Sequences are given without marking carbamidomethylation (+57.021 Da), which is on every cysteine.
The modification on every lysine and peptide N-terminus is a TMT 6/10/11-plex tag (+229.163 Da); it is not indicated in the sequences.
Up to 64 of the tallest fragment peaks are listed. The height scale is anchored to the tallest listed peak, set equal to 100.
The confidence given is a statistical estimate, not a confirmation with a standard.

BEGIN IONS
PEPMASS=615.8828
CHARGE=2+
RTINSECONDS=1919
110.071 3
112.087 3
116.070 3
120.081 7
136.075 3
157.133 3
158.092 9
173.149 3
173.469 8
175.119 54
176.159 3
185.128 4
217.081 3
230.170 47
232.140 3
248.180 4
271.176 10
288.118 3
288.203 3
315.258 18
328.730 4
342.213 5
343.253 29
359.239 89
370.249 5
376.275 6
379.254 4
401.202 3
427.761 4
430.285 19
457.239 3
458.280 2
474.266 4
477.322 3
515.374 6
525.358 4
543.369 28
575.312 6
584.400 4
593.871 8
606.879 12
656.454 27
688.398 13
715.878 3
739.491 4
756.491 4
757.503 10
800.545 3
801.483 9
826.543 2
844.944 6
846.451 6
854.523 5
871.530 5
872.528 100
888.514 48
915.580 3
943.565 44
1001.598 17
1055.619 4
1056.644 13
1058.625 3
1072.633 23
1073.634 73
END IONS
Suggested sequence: LSILTDALR (0.99)
Mods: only the fixed ones
Theoretical neutral mass: 1229.7546 Da
Explained intensity: 73%
Protein: CDP-diacylglycerol--glycerol-3-phosphate 3-phosphatidyltransferase (CTHT_0027700, G0S776)
Location: 77-85
Species: Chaetomium thermophilum
Peak labels: y1 175.119, y2 288.203, y3 359.239, y4 474.266, y5 575.312, y6 688.398, y7 801.483, y8 888.514, b1 343.253, b2 430.285, b3 543.369, b4 656.454, b5 757.503, b6 872.528, b7 943.565, b8 1056.644, y1-NH3 158.092, y2-NH3 271.176, y3-NH3 342.213, y4-NH3 457.239, b3-H2O 525.358, b5-H2O 739.491, b6-H2O 854.523, a1 315.258, a3 515.374, p-H2O^2+ 606.879, internal AL-CO 157.133, internal AL 185.128, internal TD 217.081, internal TDA 288.118, internal LTDA 401.202, imm R-NH3 112.087, whole tag 230.170

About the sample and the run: The specimen is from Thermochaetoides thermophila. Experimental condition: strain: CGMCC 3.17990; material: mycelium; medium: CCM medium; time: 3 days growth; temperature: 30, 50 and 55 °C mixed in one TMT set; fraction: 9. Proteins were proteolysed with trypsin. Precursors were fragmented using HCD; instrument: Q Exactive Plus.